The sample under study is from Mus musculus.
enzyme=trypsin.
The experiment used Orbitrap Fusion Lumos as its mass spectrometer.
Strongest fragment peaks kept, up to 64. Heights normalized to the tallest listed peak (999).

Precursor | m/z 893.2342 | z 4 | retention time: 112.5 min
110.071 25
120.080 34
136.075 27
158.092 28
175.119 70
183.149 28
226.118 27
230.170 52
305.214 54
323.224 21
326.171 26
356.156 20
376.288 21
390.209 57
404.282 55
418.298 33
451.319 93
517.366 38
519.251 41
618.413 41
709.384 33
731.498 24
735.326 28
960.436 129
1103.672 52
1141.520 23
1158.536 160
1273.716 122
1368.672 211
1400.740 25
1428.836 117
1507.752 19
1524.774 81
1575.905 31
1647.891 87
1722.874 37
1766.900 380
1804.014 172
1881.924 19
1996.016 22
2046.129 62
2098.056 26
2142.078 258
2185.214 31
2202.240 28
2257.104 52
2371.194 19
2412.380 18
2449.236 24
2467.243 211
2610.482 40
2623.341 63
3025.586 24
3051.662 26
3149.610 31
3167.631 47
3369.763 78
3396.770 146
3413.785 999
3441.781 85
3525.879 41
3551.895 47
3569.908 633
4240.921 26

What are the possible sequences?
[+304.2071]-VLTLSERPLDFLDLERPLPTPQSEEQSR (prob. 99%)

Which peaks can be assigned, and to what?
precursor 3569.908, y15 1766.900, y18 2142.078, y21 2467.243, y12 1368.672, b13 1804.014, y10 1158.536, y8 960.436, b10 1428.836, y13 1524.774, y1 175.119, y22 2623.341, b15 2046.129, y3 390.209, b1 404.282, whole tag 305.214, y19 2257.104, b7 1103.672, y4 519.251, b3 618.413, b20 2610.482, b2 517.366, imm(F) 120.080, b16-NH3 2185.214, y27-NH3 3149.610, b11 1575.905, y1-NH3 158.092, b16 2202.240, y6 735.326, PQ internal 226.118, PLD internal 326.171, b24 3051.662, b4 731.498, y21-H2O 2449.236, y10-NH3 1141.520, a1 376.288, y13-NH3 1507.752, y16 1881.924, b18 2412.380